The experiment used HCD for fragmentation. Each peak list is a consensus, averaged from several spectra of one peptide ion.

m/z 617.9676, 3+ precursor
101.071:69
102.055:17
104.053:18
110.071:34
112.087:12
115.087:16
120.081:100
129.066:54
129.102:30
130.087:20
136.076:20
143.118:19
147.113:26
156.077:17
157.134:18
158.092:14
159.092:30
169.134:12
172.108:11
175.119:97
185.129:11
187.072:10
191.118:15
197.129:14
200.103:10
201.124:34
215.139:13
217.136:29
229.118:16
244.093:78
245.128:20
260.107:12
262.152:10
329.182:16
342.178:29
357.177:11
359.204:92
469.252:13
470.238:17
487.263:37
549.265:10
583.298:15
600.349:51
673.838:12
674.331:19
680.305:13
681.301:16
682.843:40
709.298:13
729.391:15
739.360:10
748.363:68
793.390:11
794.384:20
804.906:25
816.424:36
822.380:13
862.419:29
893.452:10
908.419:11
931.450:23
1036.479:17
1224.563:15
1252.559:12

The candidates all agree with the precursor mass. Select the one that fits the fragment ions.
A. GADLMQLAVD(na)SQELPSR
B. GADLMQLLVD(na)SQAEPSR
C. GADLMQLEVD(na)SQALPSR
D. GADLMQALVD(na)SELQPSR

Choice D, GADLMQALVD(na)SELQPSR.

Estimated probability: 99%
Annotation:
- 101.07: a2
- 102.06: imm. E
- 104.05: imm. M
- 112.09: imm. R-17
- 129.07: b2
- 157.13: int. AL-28
- 158.09: y1-17
- 172.11: int. QA-28
- 175.12: y1
- 185.13: int. AL
- 187.07: int. AD
- 200.10: int. QA
- 201.12: int. DL-28
- 229.12: int. DL
- 244.09: b3
- 245.13: y2-17
- 260.11: int. MQ
- 262.15: y2
- 329.18: a4
- 342.18: y3-17
- 357.18: b4
- 359.20: y3
- 469.25: y4-18
- 470.24: y4-17
- 487.26: y4
- 583.30: y10^2
- 600.35: y5
- 673.84: y12-18^2
- 674.33: y12-17^2
- 682.84: y12^2
- 729.39: y6
- 739.36: y13-18^2
- 748.36: y13^2
- 804.91: y14^2
- 816.42: y7
- 862.42: y15^2
- 1036.48: b10
- 1224.56: a12
- 1252.56: b12